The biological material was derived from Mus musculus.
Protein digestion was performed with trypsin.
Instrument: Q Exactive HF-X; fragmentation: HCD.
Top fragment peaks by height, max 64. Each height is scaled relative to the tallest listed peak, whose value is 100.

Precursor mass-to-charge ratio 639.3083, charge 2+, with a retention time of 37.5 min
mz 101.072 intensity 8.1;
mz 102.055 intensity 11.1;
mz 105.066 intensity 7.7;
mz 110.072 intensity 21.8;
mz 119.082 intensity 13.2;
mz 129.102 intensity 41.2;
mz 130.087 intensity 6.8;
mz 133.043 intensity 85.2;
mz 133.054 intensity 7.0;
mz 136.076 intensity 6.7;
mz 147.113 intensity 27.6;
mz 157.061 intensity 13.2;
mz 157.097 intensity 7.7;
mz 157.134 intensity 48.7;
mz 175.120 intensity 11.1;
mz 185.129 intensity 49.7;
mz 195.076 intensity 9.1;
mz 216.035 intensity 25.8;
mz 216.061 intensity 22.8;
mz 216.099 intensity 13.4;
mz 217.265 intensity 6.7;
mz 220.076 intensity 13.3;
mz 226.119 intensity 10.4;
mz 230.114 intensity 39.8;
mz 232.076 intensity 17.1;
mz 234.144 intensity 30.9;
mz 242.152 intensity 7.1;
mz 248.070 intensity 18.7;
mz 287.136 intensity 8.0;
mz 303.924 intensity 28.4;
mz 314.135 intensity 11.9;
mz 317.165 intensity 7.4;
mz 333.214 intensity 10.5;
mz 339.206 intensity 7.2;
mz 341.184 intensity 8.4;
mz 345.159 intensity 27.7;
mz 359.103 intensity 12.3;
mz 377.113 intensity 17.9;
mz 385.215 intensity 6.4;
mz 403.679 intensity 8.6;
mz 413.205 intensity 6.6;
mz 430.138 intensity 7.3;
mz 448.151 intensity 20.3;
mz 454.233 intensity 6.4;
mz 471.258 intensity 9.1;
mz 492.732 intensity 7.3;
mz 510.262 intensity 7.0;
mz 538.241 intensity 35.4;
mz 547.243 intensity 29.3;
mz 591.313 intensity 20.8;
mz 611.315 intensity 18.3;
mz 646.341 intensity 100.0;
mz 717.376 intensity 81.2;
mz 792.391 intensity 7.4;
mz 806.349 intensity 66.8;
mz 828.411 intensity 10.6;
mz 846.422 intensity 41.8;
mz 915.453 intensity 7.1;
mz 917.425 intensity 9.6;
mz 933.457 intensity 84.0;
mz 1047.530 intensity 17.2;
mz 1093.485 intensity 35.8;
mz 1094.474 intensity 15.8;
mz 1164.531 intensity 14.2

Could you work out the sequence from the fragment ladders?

Precursor neutral mass is 1276.602 Da (m/z 639.3083, charge state 2+).

y series, C-terminal end first, starting from the mass of water plus a proton (19.018):
y1 147.113: +128.095 = K
y2 234.144: +87.031 = S
y3 333.214: +99.070 = V
y? 646.341: +313.127 = residues left unassigned
y? 717.376: +71.035 = A
y? 846.422: +129.046 = E
y? 933.457: +87.035 = S
y? 1093.485: +160.028 = C(+57.02)
y? 1164.531: +71.046 = A
From the last y ion up to MH+: 113.08 = L/I

Starting from a proton (1.007), the b series reads from the N-terminus:
b2 185.129: +184.122 = a gap, perhaps A + L/I
b3 345.159: +160.030 = C(+57.02)

Result: LAC[+57.0215]SEA[313.127]VSK, incomplete where a mass is shown. L = Leu or Ile.

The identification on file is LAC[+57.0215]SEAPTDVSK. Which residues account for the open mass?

PTD weighs 313.127, for the gap of 313.127.
Whole peptide: calculated 1276.597 Da, measured 1276.602.

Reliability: 0.99
Annotation:
  147.11 y1 +K
  234.14 y2 +S
  333.21 y3 +V
  646.34 y6 +PTD
  717.38 y7 +A
  846.42 y8 +E
  933.46 y9 +S
  1093.49 y10 +C[+57.0215]
  547.24 y10^2+
  1164.53 y11 +A
  185.13 b2 +LA
  345.16 b3 +C[+57.0215]
  129.10 y1-18
  130.09 y1-17
  828.41 y8-18
  915.45 y9-18
  538.24 y10-18^2+
  157.13 a2
  317.17 a3
  220.08 int. C[+57.0215]S-28
  232.08 int. AC[+57.0215]
  248.07 int. C[+57.0215]S
  314.14 int. PTD
  359.10 int. C[+57.0215]SE-18
  377.11 int. C[+57.0215]SE
  413.21 int. PTDV
  448.15 int. AC[+57.0215]SE
  102.06 imm. E
  133.04 imm. C(cam)